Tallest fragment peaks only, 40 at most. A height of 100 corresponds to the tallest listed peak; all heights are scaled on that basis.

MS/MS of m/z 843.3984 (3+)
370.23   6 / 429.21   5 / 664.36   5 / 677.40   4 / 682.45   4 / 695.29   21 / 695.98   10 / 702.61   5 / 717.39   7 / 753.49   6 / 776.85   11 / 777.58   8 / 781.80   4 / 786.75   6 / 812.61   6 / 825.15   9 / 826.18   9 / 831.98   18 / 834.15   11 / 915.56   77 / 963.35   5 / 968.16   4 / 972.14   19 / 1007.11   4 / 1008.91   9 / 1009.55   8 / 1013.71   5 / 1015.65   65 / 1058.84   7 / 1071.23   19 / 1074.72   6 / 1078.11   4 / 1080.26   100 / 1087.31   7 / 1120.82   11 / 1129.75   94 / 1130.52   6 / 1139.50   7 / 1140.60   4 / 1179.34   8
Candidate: GNVVESIYNYPTHQTFFSSSDK[Label:13C(6)15N(2)]
Probability correct: 90%
Modifications: a heavy SILAC label on K22; Chemical formula: C107[13C]6H162N26[15N]2O38; Precursor mass error: -0.5 ppm; Share of listed intensity explained: 74%; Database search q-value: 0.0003; Protein: Pyridine nucleotide-disulphide oxidoreductase (NWMN_1388, A0A0H3K8L5); Observed mass: 2527.173 Da; Order taken from the database: G1-N2, P11-K22
Fragment assignments: {"370.23": "b4+", "682.45": "b7-NH3+", "695.29": "y12++", "753.49": "y19+++", "776.85": "y13++", "825.15": "y7+ or y14-H2O++", "834.15": "y14++", "915.56": "y15++", "972.14": "y16++", "1015.65": "y17++", "1071.23": "y18-H2O++", "1080.26": "y18++", "1129.75": "y19++", "1139.50": "b10+", "1140.60": "b10+ 13C", "1179.34": "y20++"}

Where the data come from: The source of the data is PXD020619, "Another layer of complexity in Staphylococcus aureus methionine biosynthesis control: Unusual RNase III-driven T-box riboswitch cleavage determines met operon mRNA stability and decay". The sample is from Staphylococcus aureus subsp. aureus str. Newman. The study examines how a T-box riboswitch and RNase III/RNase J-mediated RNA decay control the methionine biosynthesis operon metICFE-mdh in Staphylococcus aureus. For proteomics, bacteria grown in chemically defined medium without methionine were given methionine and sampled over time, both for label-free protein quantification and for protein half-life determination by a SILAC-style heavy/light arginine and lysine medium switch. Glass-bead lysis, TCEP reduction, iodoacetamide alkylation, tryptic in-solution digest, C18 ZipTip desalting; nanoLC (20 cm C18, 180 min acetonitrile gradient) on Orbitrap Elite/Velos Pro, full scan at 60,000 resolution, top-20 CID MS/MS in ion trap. Conditions of this sample: strain: Newman; material: cells; medium: chemically defined medium without methionine; treatment: methionine addition after methionine deprivation; dose: 10 mM methionine. Proteins were subjected to digestion with trypsin. Fragment m/z values are accurate only to about 0.5.